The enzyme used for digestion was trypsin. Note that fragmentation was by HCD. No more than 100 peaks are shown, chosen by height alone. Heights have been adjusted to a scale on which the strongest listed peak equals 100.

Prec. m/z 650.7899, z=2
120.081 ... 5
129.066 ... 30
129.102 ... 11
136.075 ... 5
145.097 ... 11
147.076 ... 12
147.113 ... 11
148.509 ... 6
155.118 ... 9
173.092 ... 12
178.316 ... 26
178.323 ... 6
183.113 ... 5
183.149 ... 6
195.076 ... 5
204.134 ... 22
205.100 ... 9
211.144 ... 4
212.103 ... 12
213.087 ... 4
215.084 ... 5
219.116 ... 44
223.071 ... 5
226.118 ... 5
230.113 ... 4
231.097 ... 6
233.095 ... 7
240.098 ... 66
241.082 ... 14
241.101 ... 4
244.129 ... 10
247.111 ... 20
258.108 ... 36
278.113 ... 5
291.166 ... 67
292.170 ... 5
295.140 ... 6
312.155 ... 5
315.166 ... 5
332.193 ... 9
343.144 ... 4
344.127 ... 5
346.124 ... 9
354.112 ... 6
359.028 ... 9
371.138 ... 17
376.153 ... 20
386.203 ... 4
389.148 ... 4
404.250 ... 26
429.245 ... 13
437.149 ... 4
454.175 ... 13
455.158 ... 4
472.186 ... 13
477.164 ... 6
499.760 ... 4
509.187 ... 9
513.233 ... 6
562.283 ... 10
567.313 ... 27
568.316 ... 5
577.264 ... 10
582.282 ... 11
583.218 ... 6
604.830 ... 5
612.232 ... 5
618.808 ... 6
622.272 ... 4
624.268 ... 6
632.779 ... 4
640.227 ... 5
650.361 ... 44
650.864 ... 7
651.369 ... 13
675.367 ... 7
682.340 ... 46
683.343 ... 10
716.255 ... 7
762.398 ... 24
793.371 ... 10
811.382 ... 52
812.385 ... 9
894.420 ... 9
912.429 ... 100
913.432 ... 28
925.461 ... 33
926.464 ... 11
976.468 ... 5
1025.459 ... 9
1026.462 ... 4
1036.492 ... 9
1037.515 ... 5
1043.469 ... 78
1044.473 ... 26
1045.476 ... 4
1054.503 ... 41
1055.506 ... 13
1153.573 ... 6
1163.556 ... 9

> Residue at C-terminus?
The residue is lysine (K).

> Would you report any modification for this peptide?
No reportable modification.

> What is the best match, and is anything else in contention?
EQMTEDYISGK
How sure: very strong, 99%

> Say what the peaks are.
147.113: y1+, 204.134: y2+, 291.166: y3+, 404.250: y4+, 567.313: y5+, 682.340: y6+, 811.382: y7+, 912.429: y8+, 1043.469: y9+, 258.108: b2+, 389.148: b3+, 129.102: y1-H2O+, 793.371: y7-H2O+, 894.420: y8-H2O+, 1025.459: y9-H2O+, 513.233: y9-H2O++, 577.264: y10-H2O++, 240.098: b2-H2O+, 241.082: b2-NH3+, 371.138: b3-H2O+, 472.186: b4-H2O+, 716.255: b6-H2O+, 230.113: a2+, 205.100: int. MT-CO, 213.087: int. TE-H2O, 215.084: int. MT-H2O, 231.097: int. TE, 233.095: int. MT, 346.124: int. TED, 477.164: int. MTED, 509.187: int. TEDY, 136.075: Imm-Y, 241.101: b2-H2O+ isotope, 292.170: y3+ isotope, 568.316: y5+ isotope, 683.343: y6+ isotope, 812.385: y7+ isotope, 913.432: y8+ isotope, 1026.462: y9-H2O+ isotope, 1044.473: y9+ isotope, 1045.476: y9+ 2nd isotope

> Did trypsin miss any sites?
It has none.